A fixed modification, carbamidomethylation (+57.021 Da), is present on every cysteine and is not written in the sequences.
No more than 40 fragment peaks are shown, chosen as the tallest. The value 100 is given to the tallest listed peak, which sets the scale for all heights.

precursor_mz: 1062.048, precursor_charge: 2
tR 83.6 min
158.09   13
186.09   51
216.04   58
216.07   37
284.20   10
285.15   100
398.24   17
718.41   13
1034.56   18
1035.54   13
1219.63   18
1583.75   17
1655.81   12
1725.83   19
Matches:
1. NAVIAASNYNASAGTIDMIVK: 90%
PTMs: none; Formula: C91H151N25O31S; Theoretical neutral mass: 2122.0729 Da; Explained intensity: 70%; Bonds covered: 7 of 20; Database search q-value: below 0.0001; Residues whose order the peaks leave open: N1-A2, S7-Y9, N10-A11, S12-T15, I16-K21
Ion assignments:
| m/z | ion |
|---|---|
| 158.09 | a2 |
| 186.09 | b2 |
| 284.20 | internal-AVI |
| 285.15 | b3 |
| 398.24 | b4 |
| 718.41 | y6 |
| 1034.56 | y10 |
| 1219.63 | y12 |
| 1583.75 | y15 |
| 1725.83 | y17 |

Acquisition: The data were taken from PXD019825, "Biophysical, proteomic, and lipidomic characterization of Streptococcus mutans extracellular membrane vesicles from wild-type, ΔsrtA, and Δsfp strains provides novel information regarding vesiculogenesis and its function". Sample origin: Streptococcus mutans serotype C. Experimental condition: material: cytoplasmic membrane; medium: Terleckyj defined medium; genotype: sfp deletion. Cleavage enzyme: trypsin. Measurements were performed with Q Exactive HF as the instrument.